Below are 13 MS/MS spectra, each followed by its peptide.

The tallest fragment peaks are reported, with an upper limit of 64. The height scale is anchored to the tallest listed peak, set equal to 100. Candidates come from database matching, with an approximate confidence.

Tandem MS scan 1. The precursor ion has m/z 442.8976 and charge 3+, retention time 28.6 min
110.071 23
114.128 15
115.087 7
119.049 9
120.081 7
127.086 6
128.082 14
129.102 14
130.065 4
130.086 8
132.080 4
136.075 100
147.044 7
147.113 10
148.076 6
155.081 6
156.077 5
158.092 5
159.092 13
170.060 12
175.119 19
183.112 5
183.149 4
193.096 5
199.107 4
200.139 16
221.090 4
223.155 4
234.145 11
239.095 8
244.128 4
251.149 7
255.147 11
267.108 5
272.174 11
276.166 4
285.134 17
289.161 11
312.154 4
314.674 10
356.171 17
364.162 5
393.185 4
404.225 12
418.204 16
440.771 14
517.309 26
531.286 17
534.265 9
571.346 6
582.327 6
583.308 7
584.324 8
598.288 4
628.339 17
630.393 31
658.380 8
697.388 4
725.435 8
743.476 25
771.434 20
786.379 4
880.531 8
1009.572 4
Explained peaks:
- 110.071: immonium H
- 175.119: y1
- 628.339: y5
- 356.171: b3
- 285.134: b2
- 531.286: y4
- 418.204: y3
- 289.161: y2
- 314.674: y5(2+)
- 120.081: immonium F
- 158.092: y1-NH3
Peptide: FHALETPLENR
Estimated confidence: firm, 99%
PTMs: none; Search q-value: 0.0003; Neutral mass: 1325.671 Da; Order taken from the database: F1-H2, L4-T6

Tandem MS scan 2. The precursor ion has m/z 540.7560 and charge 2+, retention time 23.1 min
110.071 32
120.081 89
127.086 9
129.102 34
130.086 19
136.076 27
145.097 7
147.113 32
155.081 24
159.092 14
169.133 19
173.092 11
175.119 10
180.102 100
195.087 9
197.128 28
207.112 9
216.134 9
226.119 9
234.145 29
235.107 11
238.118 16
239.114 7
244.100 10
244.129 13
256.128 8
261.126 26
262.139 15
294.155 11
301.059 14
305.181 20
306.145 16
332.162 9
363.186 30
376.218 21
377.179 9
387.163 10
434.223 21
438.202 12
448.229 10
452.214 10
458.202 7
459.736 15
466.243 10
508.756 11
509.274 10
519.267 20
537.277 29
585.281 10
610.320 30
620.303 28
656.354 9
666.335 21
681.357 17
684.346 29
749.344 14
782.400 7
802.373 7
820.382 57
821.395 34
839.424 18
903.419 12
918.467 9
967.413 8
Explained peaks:
- 820.382: y7
- 129.102: y1-H2O
- 147.113: y1
- 363.186: y3
- 197.128: b2-CH4SO
- 620.303: y5
- 261.126: b2
- 434.223: y4
- 130.086: y1-NH3
- 262.139: y2
- 749.344: y6
- 159.092: immonium W
- 244.129: y2-H2O
- 903.419: y8-CH4SO
- 508.756: precursor-CH4SO(2+)
- 387.163: int. AEW
- 332.162: b3
- 967.413: y8
- 802.373: y7-H2O
- 458.202: int. AEWA
Peptide: LM(ox)AEWATDK
Estimated confidence: firm, 99%
PTMs: oxidation on M2; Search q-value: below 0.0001; Neutral mass: 1079.497 Da; Order taken from the database: none

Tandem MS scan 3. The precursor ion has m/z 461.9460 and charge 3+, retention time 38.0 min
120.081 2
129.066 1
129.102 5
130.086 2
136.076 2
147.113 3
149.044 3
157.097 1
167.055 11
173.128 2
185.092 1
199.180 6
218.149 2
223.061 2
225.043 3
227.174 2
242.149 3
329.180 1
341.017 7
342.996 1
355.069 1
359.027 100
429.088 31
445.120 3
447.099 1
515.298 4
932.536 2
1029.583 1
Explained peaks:
- 129.102: y1-H2O
- 515.298: y9(2+)
- 147.113: y1
- 242.149: b3
- 130.086: y1-NH3
- 932.536: y8
- 129.066: b2
- 1029.583: y9
Peptide: GALIPSLQESLKK
Estimated confidence: good, 90%
PTMs: none; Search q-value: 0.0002; Neutral mass: 1382.816 Da; Order taken from the database: G1-A2, S6-K12

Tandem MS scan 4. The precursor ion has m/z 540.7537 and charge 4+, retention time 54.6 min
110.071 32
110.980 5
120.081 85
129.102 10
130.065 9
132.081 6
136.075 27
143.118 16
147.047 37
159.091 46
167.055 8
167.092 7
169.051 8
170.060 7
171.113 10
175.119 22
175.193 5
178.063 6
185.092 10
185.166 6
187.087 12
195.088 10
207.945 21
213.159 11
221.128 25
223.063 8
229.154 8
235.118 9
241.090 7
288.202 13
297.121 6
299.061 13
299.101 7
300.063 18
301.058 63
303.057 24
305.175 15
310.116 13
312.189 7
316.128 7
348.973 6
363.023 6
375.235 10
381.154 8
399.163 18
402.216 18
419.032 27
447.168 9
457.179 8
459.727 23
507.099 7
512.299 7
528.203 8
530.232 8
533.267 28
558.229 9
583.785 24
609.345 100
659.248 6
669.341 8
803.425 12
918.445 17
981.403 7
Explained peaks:
- 609.345: y5
- 120.081: immonium F
- 159.091: immonium W
- 110.071: immonium H
- 533.267: y9(2+)
- 583.785: y10(2+)
- 459.727: y8(2+)
- 175.119: y1
- 402.216: y7(2+)
- 399.163: b3-H2O
- 918.445: y8
- 143.118: int. GI-CO
- 305.175: y5(2+)
- 310.116: int. DGH
- 803.425: y7
- 195.088: int. GH
- 171.113: int. GI
- 375.235: y3
- 235.118: int. HP
- 447.168: int. WEM
- 457.179: int. FDGH
- 528.203: b4-H2O
- 316.128: int. WE
- 512.299: y4
- 167.092: int. GH-CO
- 659.248: b5-H2O
Peptide: ETWEMFGITFDGHPHLSR
Estimated confidence: good, 90%
PTMs: none; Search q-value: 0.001; Neutral mass: 2158.986 Da; Order taken from the database: E1-I8, G12-H13, L16-S17

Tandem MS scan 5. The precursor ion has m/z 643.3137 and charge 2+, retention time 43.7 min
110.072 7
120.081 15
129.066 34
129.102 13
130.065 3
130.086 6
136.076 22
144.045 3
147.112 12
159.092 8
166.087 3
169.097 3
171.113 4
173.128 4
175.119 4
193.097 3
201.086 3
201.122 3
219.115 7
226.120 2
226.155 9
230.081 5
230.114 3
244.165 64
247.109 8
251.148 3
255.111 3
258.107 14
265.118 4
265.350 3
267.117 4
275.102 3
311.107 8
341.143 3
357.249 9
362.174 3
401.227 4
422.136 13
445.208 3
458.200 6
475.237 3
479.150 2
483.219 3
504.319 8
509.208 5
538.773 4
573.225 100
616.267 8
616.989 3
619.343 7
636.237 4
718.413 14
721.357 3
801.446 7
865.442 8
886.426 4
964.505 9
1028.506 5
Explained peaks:
- 244.165: y2
- 129.066: b2
- 136.076: immonium Y
- 120.081: immonium F
- 718.413: y6
- 258.107: b3
- 129.102: y1-H2O
- 147.112: y1
- 226.155: y2-H2O
- 964.505: y8-CH4SO
- 357.249: y3
- 865.442: y7
- 247.109: int. M(ox)V
- 504.319: y4
- 311.107: int. YM(ox)
- 801.446: y7-CH4SO
- 219.115: int. M(ox)V-CO
- 619.343: y5
- 130.086: y1-NH3
- 509.208: int. M(ox)VDF
- 1028.506: y8
- 201.086: int. AE
- 230.114: a3
Peptide: GAEYM(ox)VDFLPK
Estimated confidence: firm, 99%
PTMs: oxidation on M5; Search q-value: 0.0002; Neutral mass: 1284.613 Da; Order taken from the database: G1-A2

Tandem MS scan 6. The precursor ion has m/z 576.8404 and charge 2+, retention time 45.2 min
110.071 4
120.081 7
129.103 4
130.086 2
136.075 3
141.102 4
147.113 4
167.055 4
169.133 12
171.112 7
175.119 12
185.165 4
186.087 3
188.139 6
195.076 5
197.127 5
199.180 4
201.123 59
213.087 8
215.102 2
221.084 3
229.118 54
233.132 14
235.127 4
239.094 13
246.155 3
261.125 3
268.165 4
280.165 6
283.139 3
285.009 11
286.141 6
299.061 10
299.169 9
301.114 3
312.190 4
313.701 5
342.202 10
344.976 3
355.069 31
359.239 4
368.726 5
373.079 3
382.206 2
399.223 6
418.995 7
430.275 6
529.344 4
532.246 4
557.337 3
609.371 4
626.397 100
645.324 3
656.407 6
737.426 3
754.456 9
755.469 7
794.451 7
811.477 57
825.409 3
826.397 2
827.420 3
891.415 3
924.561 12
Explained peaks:
- 626.397: y6
- 201.123: a2
- 811.477: y8
- 229.118: b2
- 175.119: y1
- 169.133: int. PV-CO
- 924.561: y9
- 342.202: b3
- 754.456: y7
- 299.169: int. LGQ
- 171.112: int. LG
- 399.223: b4
- 430.275: y4
- 197.127: int. PV
- 313.701: y6(2+)
- 609.371: y6-NH3
- 529.344: y5
- 359.239: y3
- 268.165: int. PVA
- 246.155: y2
- 186.087: int. GQ
- 283.139: int. GQP
- 737.426: y7-NH3
- 382.206: int. GQPV
Peptide: DLLGQPVALAR
Estimated confidence: firm, 99%
PTMs: none; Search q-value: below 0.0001; Neutral mass: 1151.666 Da; Order taken from the database: D1-L2

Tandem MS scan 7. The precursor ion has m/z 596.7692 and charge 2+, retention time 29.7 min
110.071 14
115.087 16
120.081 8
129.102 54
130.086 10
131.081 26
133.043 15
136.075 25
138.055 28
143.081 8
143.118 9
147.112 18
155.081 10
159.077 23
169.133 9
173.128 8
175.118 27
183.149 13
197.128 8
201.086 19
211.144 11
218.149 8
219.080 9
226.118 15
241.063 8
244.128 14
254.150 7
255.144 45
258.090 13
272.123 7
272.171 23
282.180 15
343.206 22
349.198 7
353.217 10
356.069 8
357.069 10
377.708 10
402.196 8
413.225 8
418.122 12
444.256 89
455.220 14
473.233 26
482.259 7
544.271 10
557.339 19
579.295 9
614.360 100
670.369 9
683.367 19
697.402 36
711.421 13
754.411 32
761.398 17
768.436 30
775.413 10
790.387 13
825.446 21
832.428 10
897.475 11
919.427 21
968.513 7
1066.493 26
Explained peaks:
- 129.102: y1-H2O
- 147.112: y1
- 133.043: a1
- 258.090: b2
- 711.421: y6-CH4SO
- 418.122: b3
- 775.413: y6
- 130.086: y1-NH3
- 579.295: y4
Peptide: C(cam)PC(cam)PVWM(ox)VK
Estimated confidence: good, 90%
PTMs: carbamidomethylation on C1, carbamidomethylation on C3 and oxidation on M7; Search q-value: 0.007; Neutral mass: 1191.524 Da; Order taken from the database: C1-P2, P4-V5, W6-V8

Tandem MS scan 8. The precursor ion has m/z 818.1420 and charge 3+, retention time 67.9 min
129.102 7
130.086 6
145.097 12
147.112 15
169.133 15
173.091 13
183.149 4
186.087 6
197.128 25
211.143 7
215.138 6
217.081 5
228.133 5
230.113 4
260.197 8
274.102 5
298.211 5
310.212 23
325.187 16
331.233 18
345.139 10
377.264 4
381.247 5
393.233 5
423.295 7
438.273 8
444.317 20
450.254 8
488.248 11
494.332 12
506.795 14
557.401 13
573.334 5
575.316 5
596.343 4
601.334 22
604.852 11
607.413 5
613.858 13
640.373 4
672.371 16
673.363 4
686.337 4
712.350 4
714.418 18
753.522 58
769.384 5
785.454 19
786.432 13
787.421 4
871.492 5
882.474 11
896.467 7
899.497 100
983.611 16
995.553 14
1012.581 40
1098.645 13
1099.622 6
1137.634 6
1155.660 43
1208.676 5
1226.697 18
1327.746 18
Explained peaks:
- 899.497: b8
- 753.522: y7
- 1155.660: y11
- 1012.581: b9
- 197.128: int. PV
- 310.212: b3
- 601.334: b5
- 444.317: y4
- 785.454: b7
- 331.233: y3
- 1226.697: precursor(2+)
- 714.418: b6
- 1327.746: y13
- 672.371: int. PVQYLA
- 983.611: y9
- 325.187: int. PVQ
- 169.133: int. PV-CO
- 147.112: y1
- 995.553: b9-NH3
- 557.401: y5
- 173.091: int. TA
- 1098.645: y10
- 613.858: y12(2+)
- 494.332: int. PVLLA
- 145.097: int. TA-CO
- 488.248: int. PVQY
- 882.474: b8-NH3
- 604.852: y12-H2O(2+)
- 345.139: int. TAGD
- 260.197: y2
- 438.273: b4
- 423.295: int. PVLL
- 211.143: b2
- 129.102: y1-H2O
- 186.087: int. AN
- 130.086: y1-NH3
- 215.138: int. LT
- 1208.676: y12-H2O
- 607.413: int. PVLLAL
- 228.133: int. VQ
- 298.211: int. LLA
- 217.081: int. DT
- 274.102: int. GDT
- 230.113: int. TAG
- 183.149: a2
- 377.264: y7(2+)
Peptide: IPVQYLANLLTAGDTEPVLLALK
Estimated confidence: firm, 99%
PTMs: none; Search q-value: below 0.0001; Neutral mass: 2451.404 Da; Order taken from the database: I1-P2, T15-E16, P17-V18

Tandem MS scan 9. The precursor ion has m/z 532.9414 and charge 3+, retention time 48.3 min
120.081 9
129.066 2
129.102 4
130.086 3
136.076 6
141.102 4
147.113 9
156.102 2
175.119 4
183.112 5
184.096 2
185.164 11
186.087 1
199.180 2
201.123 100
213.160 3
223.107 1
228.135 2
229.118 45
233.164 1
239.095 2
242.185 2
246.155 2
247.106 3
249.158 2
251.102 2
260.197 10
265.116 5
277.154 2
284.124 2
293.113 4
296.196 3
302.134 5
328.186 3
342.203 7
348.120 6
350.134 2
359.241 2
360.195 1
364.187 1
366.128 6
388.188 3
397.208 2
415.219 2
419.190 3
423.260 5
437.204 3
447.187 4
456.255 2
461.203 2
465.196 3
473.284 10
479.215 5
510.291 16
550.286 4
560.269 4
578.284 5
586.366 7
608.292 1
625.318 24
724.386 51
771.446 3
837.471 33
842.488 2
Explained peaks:
- 473.284: y4
- 120.081: immonium F
- 586.366: y5
- 136.076: immonium Y
- 265.116: a2
- 175.119: y1
- 293.113: b2
- 388.188: b3-H2O
- 771.446: y7
- 456.255: y4-NH3
- 359.241: y3
- 246.155: y2
- 842.488: y8
Peptide: EYIFSDAGQINLAR
Estimated confidence: good, 90%
PTMs: none; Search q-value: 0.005; Neutral mass: 1595.802 Da; Order taken from the database: E1-Y2, I3-D6, G8-Q9

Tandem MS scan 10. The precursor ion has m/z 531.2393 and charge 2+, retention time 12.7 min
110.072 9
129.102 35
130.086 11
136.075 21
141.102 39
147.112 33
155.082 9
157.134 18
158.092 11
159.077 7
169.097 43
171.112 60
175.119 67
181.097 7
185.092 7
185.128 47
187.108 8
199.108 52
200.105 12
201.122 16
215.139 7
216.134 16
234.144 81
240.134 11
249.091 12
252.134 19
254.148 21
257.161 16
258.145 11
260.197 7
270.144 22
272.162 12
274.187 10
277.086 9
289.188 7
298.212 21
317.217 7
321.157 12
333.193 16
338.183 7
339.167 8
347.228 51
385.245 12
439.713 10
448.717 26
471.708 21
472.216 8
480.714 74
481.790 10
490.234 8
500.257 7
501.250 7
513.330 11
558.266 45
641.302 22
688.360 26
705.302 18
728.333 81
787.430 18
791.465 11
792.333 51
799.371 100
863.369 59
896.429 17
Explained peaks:
- 799.371: y7-CH4SO
- 728.333: y6-CH4SO
- 480.714: y8(2+)
- 175.119: y1
- 171.112: a2
- 863.369: y7
- 199.108: b2
- 792.333: y6
- 558.266: y4
- 448.717: y8-CH4SO(2+)
- 641.302: y5-CH4SO
- 270.144: b3
- 136.075: immonium Y
- 471.708: y8-H2O(2+)
- 252.134: b3-H2O
- 705.302: y5
- 896.429: y8-CH4SO
- 321.157: y2-NH3
- 158.092: y1-NH3
- 339.167: b4-H2O
- 338.183: y2
- 181.097: b2-H2O
- 501.250: y3
Peptide: TPASM(ox)GYYR
Estimated confidence: firm, 99%
PTMs: oxidation on M5; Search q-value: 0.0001; Neutral mass: 1060.464 Da; Order taken from the database: none

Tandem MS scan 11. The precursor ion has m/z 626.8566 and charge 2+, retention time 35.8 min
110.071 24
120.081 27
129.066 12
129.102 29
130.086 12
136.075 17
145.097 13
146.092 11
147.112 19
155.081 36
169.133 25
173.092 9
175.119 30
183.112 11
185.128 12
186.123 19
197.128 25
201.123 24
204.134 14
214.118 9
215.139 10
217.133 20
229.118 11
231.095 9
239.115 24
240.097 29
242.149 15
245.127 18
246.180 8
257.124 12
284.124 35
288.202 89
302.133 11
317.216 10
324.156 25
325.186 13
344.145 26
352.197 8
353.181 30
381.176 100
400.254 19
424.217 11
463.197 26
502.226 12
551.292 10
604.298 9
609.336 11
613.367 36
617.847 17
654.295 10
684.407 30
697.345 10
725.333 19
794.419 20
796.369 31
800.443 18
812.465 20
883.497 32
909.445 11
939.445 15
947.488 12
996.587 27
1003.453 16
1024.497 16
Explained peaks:
- 288.202: y2
- 613.367: y5
- 883.497: y8
- 175.119: y1
- 353.181: b3-NH3
- 684.407: y6
- 240.097: b2-NH3
- 996.587: y9
- 239.115: b2-H2O
- 812.465: y7
- 617.847: precursor-H2O(2+)
- 947.488: b9-H2O
- 257.124: b2
- 424.217: b4-NH3
- 551.292: b5-H2O
- 352.197: b3-H2O
Peptide: QQLAQAPLDLR
Estimated confidence: firm, 99%
PTMs: none; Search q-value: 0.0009; Neutral mass: 1251.699 Da; Order taken from the database: P7-D9

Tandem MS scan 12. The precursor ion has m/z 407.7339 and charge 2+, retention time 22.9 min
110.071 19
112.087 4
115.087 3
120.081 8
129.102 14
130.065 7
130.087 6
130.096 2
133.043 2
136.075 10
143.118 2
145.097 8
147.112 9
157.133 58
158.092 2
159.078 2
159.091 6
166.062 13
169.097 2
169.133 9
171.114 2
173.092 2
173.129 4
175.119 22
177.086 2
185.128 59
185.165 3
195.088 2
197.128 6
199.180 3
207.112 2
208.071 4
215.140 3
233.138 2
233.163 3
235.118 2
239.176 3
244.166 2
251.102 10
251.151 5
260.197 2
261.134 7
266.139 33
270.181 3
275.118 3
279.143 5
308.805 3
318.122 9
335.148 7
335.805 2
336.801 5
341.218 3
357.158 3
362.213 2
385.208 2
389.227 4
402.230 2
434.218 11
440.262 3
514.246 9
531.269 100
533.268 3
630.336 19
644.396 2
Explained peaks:
- 531.269: y4
- 185.128: b2
- 157.133: a2
- 266.139: y4(2+)
- 175.119: y1
- 630.336: y5
- 434.218: y3
- 169.133: int. VP-CO
- 514.246: y4-NH3
- 318.122: y2-NH3
- 335.148: y2
- 197.128: int. VP
- 112.087: immonium R-NH3
- 357.158: int. PVC(cam)
- 158.092: y1-NH3
- 133.043: immonium C(cam)
Peptide: ALVPVC(cam)R
Estimated confidence: firm, 98%
PTMs: carbamidomethylation on C6; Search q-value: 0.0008; Neutral mass: 813.453 Da; Order taken from the database: A1-L2

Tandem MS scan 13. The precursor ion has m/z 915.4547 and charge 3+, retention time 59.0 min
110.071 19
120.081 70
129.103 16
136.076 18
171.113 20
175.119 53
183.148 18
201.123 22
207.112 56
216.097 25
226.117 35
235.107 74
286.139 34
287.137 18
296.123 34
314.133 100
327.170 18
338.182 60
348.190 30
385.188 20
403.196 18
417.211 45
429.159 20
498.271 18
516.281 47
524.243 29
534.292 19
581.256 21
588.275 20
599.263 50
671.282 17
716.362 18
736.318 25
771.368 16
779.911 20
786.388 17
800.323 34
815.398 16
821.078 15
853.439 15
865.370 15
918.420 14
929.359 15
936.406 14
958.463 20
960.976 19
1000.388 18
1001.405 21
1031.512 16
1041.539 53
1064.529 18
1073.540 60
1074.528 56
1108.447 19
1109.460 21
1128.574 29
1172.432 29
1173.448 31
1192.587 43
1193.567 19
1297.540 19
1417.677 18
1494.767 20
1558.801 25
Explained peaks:
- 314.133: int. DPT
- 120.081: immonium F
- 1073.540: y19(2+)
- 175.119: y1
- 1041.539: y9-CH4SO
- 599.263: b6
- 1192.587: y10
- 296.123: int. DPT-H2O
- 286.139: b3
- 1128.574: y10-CH4SO
- 1558.801: y14
- 581.256: b6-H2O
- 958.463: y8
- 779.911: y14(2+)
- 171.113: b2
- 429.159: int. DPTD
- 588.275: y10-NH3(2+)
- 110.071: immonium H
- 960.976: y17(2+)
- 1064.529: y19-H2O(2+)
- 853.439: y15(2+)
Peptide: LGDPTDPQTNFGPLVSFAHM(ox)ESVLR
Estimated confidence: good, 90%
PTMs: oxidation on M20; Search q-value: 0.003; Neutral mass: 2743.342 Da; Order taken from the database: L1-G2, P4-D6, P7-Q8, T9-N10, G12-V15, S16-F17, A18-L24

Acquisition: The proteins were cleaved with trypsin. Instrument = Q Exactive; fragmentation = HCD.